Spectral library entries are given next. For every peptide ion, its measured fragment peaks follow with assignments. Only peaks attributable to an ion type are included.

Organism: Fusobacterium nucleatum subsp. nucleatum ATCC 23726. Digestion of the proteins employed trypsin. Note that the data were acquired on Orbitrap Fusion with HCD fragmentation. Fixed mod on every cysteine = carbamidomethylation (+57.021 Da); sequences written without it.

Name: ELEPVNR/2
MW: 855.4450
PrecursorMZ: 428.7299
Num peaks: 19
102.055 288 a1
112.087 41 imm R-NH3
158.093 38 y1-NH3
169.134 173 int(PV-CO)
175.119 237 y1
197.129 532 int(PV)
215.139 595 a2
225.124 102 b2-H2O
243.134 71 b2
243.146 159 y4^2+
272.136 198 y2-NH3
289.162 247 y2
311.172 35 int(PVN)
371.204 39 y3-NH3
388.231 264 y3
468.257 114 y4-NH3
485.283 999 y4
596.314 170 y5-H2O
614.325 158 y5
ID confidence: almost certain

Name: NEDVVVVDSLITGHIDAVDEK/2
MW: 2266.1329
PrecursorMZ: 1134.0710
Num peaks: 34
199.144 117 int(VV)
201.123 181 int(SL)
215.139 166 int(IT)
216.098 121 a2
226.082 139 b2-H2O
227.066 108 b2-NH3
229.118 203 int(ID)
244.093 686 b2
258.145 118 y2-H2O
276.156 143 y2
300.155 99 int(IDA)
314.171 149 int(DVV)
359.120 999 b3
391.183 109 y3
430.194 233 a4
441.162 117 b4-NH3
458.189 883 b4
529.263 97 a5
540.231 136 b5-NH3
557.257 480 b5
561.289 110 y5
639.300 99 b6-NH3
656.326 114 b6
676.318 166 y6
789.401 157 y7
926.456 175 y8
957.448 163 b9
983.479 208 y9
1084.527 307 y10
1197.613 228 y11
1397.728 176 y13
1512.756 215 y14
1611.822 255 y15
1710.901 144 y16
ID confidence: almost certain

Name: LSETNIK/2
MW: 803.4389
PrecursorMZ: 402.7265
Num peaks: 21
87.055 147 imm N
102.055 130 imm E
129.102 999 y1-H2O
130.086 690 y1-NH3
147.113 881 y1
173.129 335 a2
183.113 127 b2-H2O
201.124 179 b2
260.197 355 y2
300.119 116 int(SET-H2O)
318.130 167 int(SET)
327.130 190 int(ETN-H2O)
329.182 193 int(TNI)
345.141 148 int(ETN)
357.213 150 y3-NH3
374.240 197 y3
432.173 266 int(SETN)
475.287 306 y4
545.257 94 b5
604.329 138 y5
691.362 412 y6
ID confidence: almost certain

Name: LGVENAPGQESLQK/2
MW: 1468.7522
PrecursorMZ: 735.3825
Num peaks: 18
129.102 486 y1-H2O
130.086 183 y1-NH3
147.113 291 y1
171.113 327 b2
226.119 368 int(APG)
258.145 157 y2-NH3
270.181 110 b3
283.140 132 int(NAP)
315.130 136 int(ENA)
399.225 89 b4
412.184 196 int(ENAP)
475.288 146 y4
584.305 96 b6
604.332 95 y5
868.453 96 y8-H2O
886.464 999 y8
957.498 177 y9
1071.540 109 y10
ID confidence: almost certain

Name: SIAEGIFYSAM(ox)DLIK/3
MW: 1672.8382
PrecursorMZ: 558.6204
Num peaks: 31
147.113 239 y1
173.129 999 a2
187.144 149 y3^2+
201.124 280 b2
254.150 108 b3-H2O
258.109 687 int(AEG)
260.197 110 y2
272.160 76 b3
300.156 95 int(EGI)
334.107 63 int(AM(ox)D)
342.203 107 int(DLI)
371.193 189 int(IAEG)
373.281 90 y3
376.154 93 int(M(ox)DL)
383.193 102 b4-H2O
421.139 104 int(SAM(ox)D)
440.214 233 b5-H2O
458.225 111 b5
470.224 62 y8-NH3^2+
488.308 69 y4
553.298 66 b6-H2O
571.344 74 y5-CH4SO
635.343 92 y5
642.382 110 y6-CH4SO
706.379 156 y6
729.414 260 y7-CH4SO
793.411 313 y7
892.475 176 y8-CH4SO
956.474 153 y8
1039.547 71 y9-CH4SO
1103.542 80 y9
ID confidence: almost certain